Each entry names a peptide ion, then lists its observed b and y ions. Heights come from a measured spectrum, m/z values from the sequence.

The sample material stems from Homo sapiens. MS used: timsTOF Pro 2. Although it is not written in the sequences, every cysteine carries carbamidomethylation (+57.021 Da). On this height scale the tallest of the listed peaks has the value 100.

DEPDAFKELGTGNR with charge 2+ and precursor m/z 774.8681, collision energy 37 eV
457.16 68 b4+
504.25 37 y5+
617.34 80 y6+
874.47 84 y8+
1092.58 100 y10+
1260.57 64 b12+

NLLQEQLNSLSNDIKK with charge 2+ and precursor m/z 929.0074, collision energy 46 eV
275.21 100 y2+
341.22 59 b3+
469.28 38 b4+
598.32 59 b5+
617.36 46 y5+
704.39 77 y6+
817.48 49 y7+
839.46 70 b7+
904.51 29 y8+
953.51 65 b8+
1018.55 83 y9+
1040.54 54 b9+
1131.64 89 y10+
1259.70 27 y11+
1388.74 46 y12+
1469.72 31 b13+
1516.80 64 y13+
1582.81 32 b14+
1629.88 66 y14+

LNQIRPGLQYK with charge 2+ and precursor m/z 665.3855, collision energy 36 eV
625.38 76 b5+
705.39 71 y6+
892.54 88 b8+
974.58 87 y8+
1020.59 100 b9+
1102.64 49 y9+

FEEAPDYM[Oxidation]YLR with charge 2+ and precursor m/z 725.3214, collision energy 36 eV
277.12 100 b2+
477.20 71 b4+
598.30 59 y4+
973.44 36 y7+
1044.48 68 y8+
1173.52 40 y9+

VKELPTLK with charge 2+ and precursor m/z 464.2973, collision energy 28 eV
458.30 41 y4+
470.30 5 b4+
571.38 36 y5+
668.40 38 b6+
700.42 100 y6+
828.52 57 y7+

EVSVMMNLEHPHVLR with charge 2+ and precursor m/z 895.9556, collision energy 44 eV
316.15 73 b3+
524.33 39 y4+
621.38 77 y5+
791.34 100 b7+
1114.61 49 y9+
1170.53 30 b10+
1245.65 30 y10+
1376.69 41 y11+

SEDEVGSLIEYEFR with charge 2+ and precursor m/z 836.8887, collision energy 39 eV
322.19 58 y2+
332.11 37 b3+
451.23 54 y3+
461.15 43 b4+
560.22 64 b5+
614.29 40 y4+
617.24 89 b6+
704.27 72 b7+
743.34 100 y5+
817.36 39 b8+
856.42 30 y6+
930.44 40 b9+
969.50 48 y7+
1056.54 44 y8+
1059.48 16 b10+
1113.56 49 y9+
1212.63 23 y10+
1222.55 26 b11+
1341.67 28 y11+
1456.70 23 y12+
1498.66 48 b13+

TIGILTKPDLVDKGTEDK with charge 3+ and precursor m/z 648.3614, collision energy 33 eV
215.14 33 b2+
385.24 62 b4+
391.18 56 y3+
502.77 97 y9++
549.25 37 y5+
608.81 54 y11++
672.85 51 y12++
677.35 43 y6+
723.38 60 y13++
726.43 43 b14++
779.92 62 y14++
792.37 50 y7+
836.46 49 y15++
864.97 100 y16++
921.51 32 y17++
939.55 22 b9+
1004.53 44 y9+
1052.64 27 b10+
1216.61 35 y11+
1344.70 35 y12+

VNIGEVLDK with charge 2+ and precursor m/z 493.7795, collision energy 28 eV
214.12 47 b2+
375.22 55 y3+
474.29 22 y4+
513.27 46 b5+
603.33 45 y5+
612.34 26 b6+
660.36 65 y6+
773.44 100 y7+
840.45 3 b8+
887.48 51 y8+

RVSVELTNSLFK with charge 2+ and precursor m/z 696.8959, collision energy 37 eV
294.18 100 y2+
407.27 45 y3+
442.28 77 b4+
571.32 77 b5+
684.40 80 b6+
709.39 40 y6+
785.45 55 b7+
822.47 47 y7+
899.49 44 b8+
986.53 23 b9+
1099.61 74 b10+
1246.68 56 b11+

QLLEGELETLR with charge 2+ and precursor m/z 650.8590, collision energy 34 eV
288.20 51 y2+
484.28 52 b4+
518.29 20 y4+
631.38 62 y5+
760.42 48 y6+
783.42 46 b7+
817.44 83 y7+
946.48 100 y8+
1059.57 66 y9+
1172.65 83 y10+